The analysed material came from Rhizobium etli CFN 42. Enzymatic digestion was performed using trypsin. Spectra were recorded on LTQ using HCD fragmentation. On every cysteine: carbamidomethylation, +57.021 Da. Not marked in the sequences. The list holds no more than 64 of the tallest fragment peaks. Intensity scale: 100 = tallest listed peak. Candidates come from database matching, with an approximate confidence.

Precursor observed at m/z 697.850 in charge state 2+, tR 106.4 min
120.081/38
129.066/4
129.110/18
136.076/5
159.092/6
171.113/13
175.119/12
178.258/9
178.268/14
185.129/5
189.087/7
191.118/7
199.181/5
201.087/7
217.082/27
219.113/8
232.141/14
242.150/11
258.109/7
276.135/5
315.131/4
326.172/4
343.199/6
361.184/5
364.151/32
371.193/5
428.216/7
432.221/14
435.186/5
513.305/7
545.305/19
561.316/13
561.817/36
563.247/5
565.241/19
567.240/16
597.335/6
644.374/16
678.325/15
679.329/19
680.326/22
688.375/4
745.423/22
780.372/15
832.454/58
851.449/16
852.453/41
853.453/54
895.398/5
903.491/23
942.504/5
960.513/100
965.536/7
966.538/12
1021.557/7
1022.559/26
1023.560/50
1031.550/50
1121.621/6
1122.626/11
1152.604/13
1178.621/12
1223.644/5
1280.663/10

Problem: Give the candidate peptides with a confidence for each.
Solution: TDFAGASTVLAEGR
Estimated confidence: very high, 99%

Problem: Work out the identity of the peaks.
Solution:
ion	m/z
y1	175.119
y2	232.141
y3	361.184
y4	432.221
y5	545.305
y6	644.374
y7	745.423
y8	832.454
y9	903.491
y10	960.513
y11	1031.550
y12	1178.621
b2	217.082
b3	364.151
b4	435.186
b6	563.247
y10-18	942.504
a2	189.087
int(AG)	129.066
int(LA)	185.129
int(FA-28)	191.118
int(AE)	201.087
int(FA)	219.113
int(AEG)	258.109
int(FAG)	276.135
int(LAEG)	371.193
immonium F	120.081

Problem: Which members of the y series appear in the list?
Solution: y1, y2, y3, y4, y5, y6, y7, y8, y9, y10, y11 and y12.

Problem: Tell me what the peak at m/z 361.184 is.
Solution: The m/z 361.184 peak is y3, meaning the last 3 residues (EGR), charge 1+.

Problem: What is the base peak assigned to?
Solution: m/z 960.513 is due to y10, that is, the last 10 residues (GASTVLAEGR), charge 1+.

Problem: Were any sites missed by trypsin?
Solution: No missed sites.